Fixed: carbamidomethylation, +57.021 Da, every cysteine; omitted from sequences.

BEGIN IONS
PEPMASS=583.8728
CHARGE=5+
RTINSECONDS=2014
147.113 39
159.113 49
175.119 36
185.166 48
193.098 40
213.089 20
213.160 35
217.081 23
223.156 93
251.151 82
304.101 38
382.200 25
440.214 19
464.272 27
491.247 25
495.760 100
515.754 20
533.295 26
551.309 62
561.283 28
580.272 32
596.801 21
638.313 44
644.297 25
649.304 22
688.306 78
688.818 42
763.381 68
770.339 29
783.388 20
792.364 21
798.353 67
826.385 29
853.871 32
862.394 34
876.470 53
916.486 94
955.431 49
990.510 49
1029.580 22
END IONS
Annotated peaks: y1 = 175.12; y9++ = 515.75; y10++ = 580.27; y12++ = 688.31; y14++ = 798.35; y15++ = 862.39; b4 = 464.27; b5 = 551.31; b7 = 763.38; b7++ = 382.20; b8 = 876.47; b9 = 990.51; b9++ = 495.76; b10++ = 561.28; b11++ = 596.80; y15-NH3++ = 853.87; b5-H2O = 533.30; internal PD = 213.09; internal SE = 217.08; internal PDLN = 440.21
Peptide: RHGLSPDLNMAQGYSEESEEERGPAR
Estimated confidence: 90%
Mods: none | Elemental formula: C119H187N39O45S | Theoretical neutral mass: 2914.3264 Da | Mass error: +0.4 ppm | Matched intensity: 49% | Backbone bonds with an ion: 12 of 25 | Source protein: Secretogranin-1 (CHGB, A0A140T885) | Protein positions: 361-386 | Organism: Bos taurus | Residues the ladder does not order: R1-L4, P6-D7, G13-Y14, S15-E16, S18-A25

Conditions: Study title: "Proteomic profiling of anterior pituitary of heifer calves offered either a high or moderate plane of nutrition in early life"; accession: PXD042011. The biological source of the sample is Bos taurus. Experimental condition: material: anterior pituitary; time: 21 weeks of age. The peptides result from digestion with trypsin. Spectra from Q Exactive HF, fragmentation method HCD.